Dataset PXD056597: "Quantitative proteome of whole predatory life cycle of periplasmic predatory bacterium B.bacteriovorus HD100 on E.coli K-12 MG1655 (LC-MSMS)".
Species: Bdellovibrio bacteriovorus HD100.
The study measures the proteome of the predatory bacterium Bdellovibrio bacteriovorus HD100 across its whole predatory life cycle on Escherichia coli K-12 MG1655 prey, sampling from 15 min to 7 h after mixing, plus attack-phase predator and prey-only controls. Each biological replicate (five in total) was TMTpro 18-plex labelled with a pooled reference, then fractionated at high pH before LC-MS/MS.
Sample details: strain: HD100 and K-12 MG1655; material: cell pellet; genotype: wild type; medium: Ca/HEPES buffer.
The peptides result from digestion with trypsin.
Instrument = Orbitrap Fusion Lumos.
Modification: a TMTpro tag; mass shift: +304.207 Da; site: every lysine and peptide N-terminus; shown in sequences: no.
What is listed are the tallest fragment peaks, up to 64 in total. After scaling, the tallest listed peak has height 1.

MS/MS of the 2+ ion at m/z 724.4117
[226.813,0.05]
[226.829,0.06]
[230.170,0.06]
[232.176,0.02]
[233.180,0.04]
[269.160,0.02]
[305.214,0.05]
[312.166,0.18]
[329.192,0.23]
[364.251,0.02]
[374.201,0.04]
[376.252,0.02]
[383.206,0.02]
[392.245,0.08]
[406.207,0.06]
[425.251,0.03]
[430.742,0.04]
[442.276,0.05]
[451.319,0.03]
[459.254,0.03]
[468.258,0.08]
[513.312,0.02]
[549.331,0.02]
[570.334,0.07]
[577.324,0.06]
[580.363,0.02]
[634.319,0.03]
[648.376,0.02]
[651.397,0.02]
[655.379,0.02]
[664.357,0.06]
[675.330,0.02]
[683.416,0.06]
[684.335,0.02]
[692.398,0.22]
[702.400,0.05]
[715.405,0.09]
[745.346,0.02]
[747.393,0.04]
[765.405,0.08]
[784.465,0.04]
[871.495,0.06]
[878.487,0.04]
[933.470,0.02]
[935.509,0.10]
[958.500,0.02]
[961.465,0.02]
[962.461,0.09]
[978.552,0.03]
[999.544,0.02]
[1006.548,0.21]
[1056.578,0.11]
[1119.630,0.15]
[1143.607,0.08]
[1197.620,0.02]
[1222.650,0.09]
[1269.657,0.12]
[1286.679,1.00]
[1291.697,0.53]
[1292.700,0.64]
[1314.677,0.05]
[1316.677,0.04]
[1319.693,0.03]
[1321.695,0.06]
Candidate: SGQSTLGALPGR
Probability correct: 99%
Modified residues: only the fixed ones; Bonds covered: 8 of 11; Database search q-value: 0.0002; Protein: Putative type 4 fimbrial biogenesis protein PilM (pilM, Q6MMP1); Observed mass: 1446.809 Da
Assigned peaks: cleaved tag (305.214); y3-NH3+ (312.166); y3+ (329.192); a1+ (364.251); b1+ (392.245); y4-NH3+ (425.251); y4+ (442.276); y5+ (513.312); a3+ (549.331); y6+ (570.334); b3+ (577.324); b4+ (664.357); y7+ (683.416); p-H2O++ (715.405); b5-H2O+ (747.393); b5+ (765.405); y8+ (784.465); y9+ (871.495); b6+ (878.487); b7+ (935.509); a8+ (978.552); b8+ (1006.548); y11+ (1056.578); b9+ (1119.630)